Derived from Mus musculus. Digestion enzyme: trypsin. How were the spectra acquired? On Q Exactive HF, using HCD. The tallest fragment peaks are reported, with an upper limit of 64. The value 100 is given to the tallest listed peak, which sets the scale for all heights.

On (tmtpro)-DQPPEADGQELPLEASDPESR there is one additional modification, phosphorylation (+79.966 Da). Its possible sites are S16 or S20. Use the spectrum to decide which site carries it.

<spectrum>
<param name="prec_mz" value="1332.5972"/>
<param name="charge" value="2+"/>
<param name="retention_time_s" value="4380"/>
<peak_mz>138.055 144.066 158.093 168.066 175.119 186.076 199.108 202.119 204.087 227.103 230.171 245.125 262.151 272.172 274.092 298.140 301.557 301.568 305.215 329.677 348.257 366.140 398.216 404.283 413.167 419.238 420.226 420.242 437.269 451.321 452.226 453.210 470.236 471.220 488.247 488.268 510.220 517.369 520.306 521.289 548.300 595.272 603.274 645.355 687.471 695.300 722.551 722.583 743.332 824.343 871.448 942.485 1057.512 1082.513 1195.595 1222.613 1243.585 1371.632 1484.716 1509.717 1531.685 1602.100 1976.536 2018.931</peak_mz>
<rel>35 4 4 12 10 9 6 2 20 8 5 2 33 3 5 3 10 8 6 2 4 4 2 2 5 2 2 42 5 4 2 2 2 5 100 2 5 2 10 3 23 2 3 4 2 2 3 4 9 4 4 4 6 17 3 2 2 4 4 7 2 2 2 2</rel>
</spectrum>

Supporting ion data: y2 at 262.151, y4 at 488.247 and y5 at 603.274. Fit: S16, not S20. Site = S16; peptide = (tmtpro)-DQPPEADGQELPLEAS(ph)DPESR.

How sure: 0.90
Assigned peaks: 158.093 -> y1-NH3, 175.119 -> y1, 199.108 -> internal PE-CO, 227.103 -> internal PE, 245.125 -> y2-NH3, 262.151 -> y2, 298.140 -> internal PEA, 305.215 -> tag ion, 413.167 -> internal PEAD, 420.242 -> b1, 470.236 -> y4-H2O, 471.220 -> y4-NH3, 488.247 -> y4, 510.220 -> internal PPEAD, 520.306 -> a2, 548.300 -> b2, 603.274 -> y5, 645.355 -> b3, 743.332 -> y7-H3PO4, 871.448 -> b5, 942.485 -> b6, 1057.512 -> b7, 1082.513 -> y10-H3PO4, 1195.595 -> y11-H3PO4, 1371.632 -> b10, 1484.716 -> b11, 1509.717 -> y14-H3PO4, 2018.931 -> y19-H3PO4